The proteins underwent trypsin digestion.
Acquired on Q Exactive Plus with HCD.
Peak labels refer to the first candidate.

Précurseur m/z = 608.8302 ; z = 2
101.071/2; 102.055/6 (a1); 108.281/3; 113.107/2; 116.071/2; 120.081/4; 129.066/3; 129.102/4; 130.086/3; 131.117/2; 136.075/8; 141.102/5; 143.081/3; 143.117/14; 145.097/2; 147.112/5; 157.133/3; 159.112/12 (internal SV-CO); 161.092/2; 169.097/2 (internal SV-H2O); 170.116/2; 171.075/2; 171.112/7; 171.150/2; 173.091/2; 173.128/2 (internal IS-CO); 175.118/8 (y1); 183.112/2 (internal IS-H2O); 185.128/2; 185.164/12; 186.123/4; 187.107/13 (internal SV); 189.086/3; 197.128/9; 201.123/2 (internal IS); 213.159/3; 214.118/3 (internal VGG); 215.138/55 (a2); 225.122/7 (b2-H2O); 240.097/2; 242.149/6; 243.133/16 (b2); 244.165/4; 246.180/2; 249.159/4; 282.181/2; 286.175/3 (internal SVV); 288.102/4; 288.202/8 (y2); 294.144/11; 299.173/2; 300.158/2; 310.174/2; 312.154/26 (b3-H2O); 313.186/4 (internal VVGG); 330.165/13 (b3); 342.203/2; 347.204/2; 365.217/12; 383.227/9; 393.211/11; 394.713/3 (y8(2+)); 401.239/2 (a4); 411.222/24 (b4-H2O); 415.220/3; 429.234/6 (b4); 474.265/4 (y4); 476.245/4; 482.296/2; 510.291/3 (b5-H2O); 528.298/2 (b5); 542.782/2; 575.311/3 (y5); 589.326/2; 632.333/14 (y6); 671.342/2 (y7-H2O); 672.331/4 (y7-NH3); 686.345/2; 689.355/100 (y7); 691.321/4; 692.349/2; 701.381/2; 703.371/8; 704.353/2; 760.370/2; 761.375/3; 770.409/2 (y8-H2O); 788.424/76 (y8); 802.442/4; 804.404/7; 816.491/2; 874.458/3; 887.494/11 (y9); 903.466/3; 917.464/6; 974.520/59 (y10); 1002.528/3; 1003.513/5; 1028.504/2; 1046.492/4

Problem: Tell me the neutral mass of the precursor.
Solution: 1215.646 Da, i.e. (m/z − 1.00728) × 2.

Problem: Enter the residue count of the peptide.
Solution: 12 residues long.

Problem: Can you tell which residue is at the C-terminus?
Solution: Arginine (R).

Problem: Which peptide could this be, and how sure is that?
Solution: EISVVGGTGELR, 99%

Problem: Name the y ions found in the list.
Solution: y1, y2, y4, y5, y6, y7, y8, y9 and y10.

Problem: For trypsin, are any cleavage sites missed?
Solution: Zero.